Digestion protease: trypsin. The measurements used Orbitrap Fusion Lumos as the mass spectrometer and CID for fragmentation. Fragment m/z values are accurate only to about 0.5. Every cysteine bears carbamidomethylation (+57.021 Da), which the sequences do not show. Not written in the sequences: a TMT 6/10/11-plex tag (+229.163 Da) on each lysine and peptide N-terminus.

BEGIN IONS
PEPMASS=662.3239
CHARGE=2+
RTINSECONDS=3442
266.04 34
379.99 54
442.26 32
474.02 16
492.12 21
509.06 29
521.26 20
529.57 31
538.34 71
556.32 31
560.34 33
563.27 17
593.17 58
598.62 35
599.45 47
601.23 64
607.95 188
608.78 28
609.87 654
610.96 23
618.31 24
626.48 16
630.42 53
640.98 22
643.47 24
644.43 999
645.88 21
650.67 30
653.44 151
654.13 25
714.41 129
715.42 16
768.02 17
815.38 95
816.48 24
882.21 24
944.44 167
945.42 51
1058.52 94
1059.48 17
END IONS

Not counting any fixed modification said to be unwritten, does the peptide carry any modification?
Nope.

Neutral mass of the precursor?
Subtract 1.00728 from the m/z and multiply the result by 2: 1322.633 Da.

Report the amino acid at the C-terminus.
Serine, S.

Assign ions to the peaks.
y2 266.04, y3 379.99, y4 509.06, y8 882.21, b2 442.26, b3 556.32, b4 643.47, b5 714.41, b6 815.38, b7 944.44, b8 1058.52, y4-NH3 492.12, y5-NH3 593.17, b3-H2O 538.34, prec-H2O++ 653.44, b5 isotope 715.42, b6 isotope 816.48, b7 isotope 945.42, b8 isotope 1059.48

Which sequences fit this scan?
LVNSATENCS
How sure: 99%

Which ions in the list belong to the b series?
b2, b3, b4, b5, b6, b7 and b8.

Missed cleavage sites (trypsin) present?
None.

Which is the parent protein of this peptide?
Deubiquitinase OTUD6B (Otud6b, Q8K2H2), residues 285 to 294.